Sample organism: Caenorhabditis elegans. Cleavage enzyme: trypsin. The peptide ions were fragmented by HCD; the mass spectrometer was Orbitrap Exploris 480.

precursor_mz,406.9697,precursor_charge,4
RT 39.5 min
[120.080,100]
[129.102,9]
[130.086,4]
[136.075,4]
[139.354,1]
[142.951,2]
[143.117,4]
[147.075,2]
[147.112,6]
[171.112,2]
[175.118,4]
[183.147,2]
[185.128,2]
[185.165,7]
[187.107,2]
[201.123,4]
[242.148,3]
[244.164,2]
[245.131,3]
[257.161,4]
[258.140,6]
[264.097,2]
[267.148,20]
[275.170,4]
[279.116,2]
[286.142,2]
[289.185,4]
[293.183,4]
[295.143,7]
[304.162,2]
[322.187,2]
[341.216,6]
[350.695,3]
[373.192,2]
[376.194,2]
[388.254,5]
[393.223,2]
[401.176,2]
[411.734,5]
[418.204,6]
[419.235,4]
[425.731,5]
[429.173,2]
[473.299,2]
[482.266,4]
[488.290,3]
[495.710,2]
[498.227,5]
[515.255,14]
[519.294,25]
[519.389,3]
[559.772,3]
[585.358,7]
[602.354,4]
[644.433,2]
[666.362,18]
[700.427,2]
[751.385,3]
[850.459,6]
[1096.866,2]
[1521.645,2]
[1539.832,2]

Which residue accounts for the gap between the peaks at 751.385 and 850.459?
The gap amounts to 99.074; the matching residue is valine (V) at residue mass 99.068.

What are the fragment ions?
y1 175.118 | y2 304.162 | y3 418.204 | y4 515.255 | b6 751.385 | b6++ 376.194 | b7 850.459 | b7++ 425.731 | b8++ 482.266 | y3-NH3 401.176 | y4-NH3 498.227 | immonium F 120.080

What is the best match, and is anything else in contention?
GKWHELVIFPNER (0.99)

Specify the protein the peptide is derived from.
Dipeptidyl Peptidase Four (IV) family (dpf-3, H2KZK7), residues 880 to 892.

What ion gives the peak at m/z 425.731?
m/z 425.731, ion b7++, the first 7 residues (GKWHELV), charge 2+.